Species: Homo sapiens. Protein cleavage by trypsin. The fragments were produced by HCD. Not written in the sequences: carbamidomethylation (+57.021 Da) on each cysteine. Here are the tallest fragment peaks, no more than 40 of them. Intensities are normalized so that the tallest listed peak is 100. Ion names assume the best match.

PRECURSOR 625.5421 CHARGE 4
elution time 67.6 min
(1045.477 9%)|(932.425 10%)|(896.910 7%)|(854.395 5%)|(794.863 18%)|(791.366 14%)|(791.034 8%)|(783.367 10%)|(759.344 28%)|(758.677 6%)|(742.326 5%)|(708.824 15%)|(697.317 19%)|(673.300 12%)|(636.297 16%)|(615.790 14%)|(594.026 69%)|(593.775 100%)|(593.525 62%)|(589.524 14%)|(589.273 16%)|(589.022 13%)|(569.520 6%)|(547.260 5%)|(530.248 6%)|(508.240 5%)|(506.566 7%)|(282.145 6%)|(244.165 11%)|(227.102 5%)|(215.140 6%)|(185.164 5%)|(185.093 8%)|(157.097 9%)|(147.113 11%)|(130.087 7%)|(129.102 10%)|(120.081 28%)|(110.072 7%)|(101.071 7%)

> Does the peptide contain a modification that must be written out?
The answer is no.

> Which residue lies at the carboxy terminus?
It is lysine (K).

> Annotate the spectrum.
147.113	y1+
547.260	y9++
615.790	y10++
673.300	y11++
708.824	y12++
759.344	y13++
506.566	y13+++
794.863	y14++
530.248	y14+++
896.910	y16++
932.425	y17++
1045.477	y19++
697.317	y19+++
758.677	y21+++
791.034	y22+++
593.525	y22++++
636.297	b7+
129.102	y1-H2O+
130.087	y1-NH3+
101.071	a2+
282.145	int. PPS
508.240	int. PPSPE
110.072	imm. H
120.081	imm. F
593.775	y22++++ iso1
594.026	y22++++ iso2
791.366	y22+++ iso1

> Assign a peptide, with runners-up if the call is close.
{"GAPPSPEAGFATADHSSQERETEK": "very strong"}